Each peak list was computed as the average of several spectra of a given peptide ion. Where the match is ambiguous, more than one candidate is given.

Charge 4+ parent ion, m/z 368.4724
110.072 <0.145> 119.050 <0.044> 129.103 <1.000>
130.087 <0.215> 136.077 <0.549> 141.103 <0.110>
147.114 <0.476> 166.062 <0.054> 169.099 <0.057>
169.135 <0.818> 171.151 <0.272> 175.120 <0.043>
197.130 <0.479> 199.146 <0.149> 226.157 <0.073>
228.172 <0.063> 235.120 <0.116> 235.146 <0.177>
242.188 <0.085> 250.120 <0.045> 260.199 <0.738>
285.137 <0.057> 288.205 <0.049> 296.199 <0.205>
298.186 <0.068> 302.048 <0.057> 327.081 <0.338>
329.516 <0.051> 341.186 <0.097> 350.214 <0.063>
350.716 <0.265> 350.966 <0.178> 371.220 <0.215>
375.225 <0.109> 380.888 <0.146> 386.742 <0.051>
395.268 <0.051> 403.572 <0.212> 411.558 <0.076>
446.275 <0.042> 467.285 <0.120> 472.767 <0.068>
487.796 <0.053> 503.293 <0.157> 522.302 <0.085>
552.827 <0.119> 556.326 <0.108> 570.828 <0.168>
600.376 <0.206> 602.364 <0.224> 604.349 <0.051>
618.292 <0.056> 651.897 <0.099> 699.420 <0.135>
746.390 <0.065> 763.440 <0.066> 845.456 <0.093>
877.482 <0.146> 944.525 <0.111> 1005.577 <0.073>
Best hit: APVVVKNYPKDIK
Est. probability: 0.99
Mods: none; Molecular formula: C69H115N17O18; Explained intensity: 52%; Protein: Asparagine--tRNA ligase (asnS, P0A8M0); Protein's organism: Escherichia coli
Marked peaks:
y1-H2O	129.103
y2	260.199
immonium Y	136.077
y1	147.114
y12++++	350.716
y10++	602.364
y1-NH3	130.087
y5	600.376
internal PVV	296.199
y12++++ isotope	350.966
y8++	503.293
y7	877.482
y12+++	467.285
y9++	552.827
a2	141.103
y3	375.225
y11++	651.897
internal PKD	341.186
y2-H2O	242.188
y8	1005.577
y6	763.440
b2	169.099
internal PVVV	395.268

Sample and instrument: This one is from Escherichia coli. Fragmentation was done with HCD.